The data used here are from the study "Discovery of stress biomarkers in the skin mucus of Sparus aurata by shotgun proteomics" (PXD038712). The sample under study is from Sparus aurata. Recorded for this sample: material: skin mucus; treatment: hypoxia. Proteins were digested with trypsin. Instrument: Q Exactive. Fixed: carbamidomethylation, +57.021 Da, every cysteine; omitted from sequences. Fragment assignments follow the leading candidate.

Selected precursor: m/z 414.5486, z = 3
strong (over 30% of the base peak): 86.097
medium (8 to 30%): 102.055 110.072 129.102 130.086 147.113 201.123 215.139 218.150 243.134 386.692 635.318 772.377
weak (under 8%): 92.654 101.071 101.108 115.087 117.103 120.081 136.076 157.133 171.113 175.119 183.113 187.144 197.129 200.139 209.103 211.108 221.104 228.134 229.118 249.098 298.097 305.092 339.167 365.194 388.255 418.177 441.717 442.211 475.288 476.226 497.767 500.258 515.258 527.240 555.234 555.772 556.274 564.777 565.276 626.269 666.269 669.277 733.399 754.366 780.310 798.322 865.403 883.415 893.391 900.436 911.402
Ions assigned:
* 86.097 = L/I immonium
* 101.071 = Q immonium
* 101.108 = K immonium
* 102.055 = E immonium
* 110.072 = H immonium
* 129.102 = y1-H2O+
* 130.086 = y1-NH3+
* 147.113 = y1+
* 171.113 = GI internal
* 200.139 = y2-H2O+
* 201.123 = y2-NH3+
* 211.108 = EV-H2O internal
* 215.139 = a2+
* 218.150 = y2+
* 228.134 = VQ internal
* 229.118 = EV internal
* 243.134 = b2+
* 298.097 = HC internal
* 305.092 = CSG internal
* 365.194 = VQH internal
* 386.692 = y7++
* 388.255 = y4+
* 418.177 = CSGI internal
* 441.717 = y8-H2O++
* 442.211 = y8-NH3++
* 475.288 = y5+
* 500.258 = y9++
* 555.772 = y10-H2O++
* 556.274 = y10-H2O++ isotope
* 564.777 = y10++
* 635.318 = y6+
* 754.366 = y7-H2O+
* 772.377 = y7+
* 883.415 = y8-NH3+
* 893.391 = b8-H2O+
* 900.436 = y8+
* 911.402 = b8+
Candidate: LEVQHCSGIAK
Probability: 99%
Competing matches: none
Precursor mass error: +0.5 ppm; Explained intensity: 83%; Protein match: Plakophilin 1 (PKP1, A0A671YI06); Precursor neutral mass: 1240.624 Da; Residues the ladder does not order: none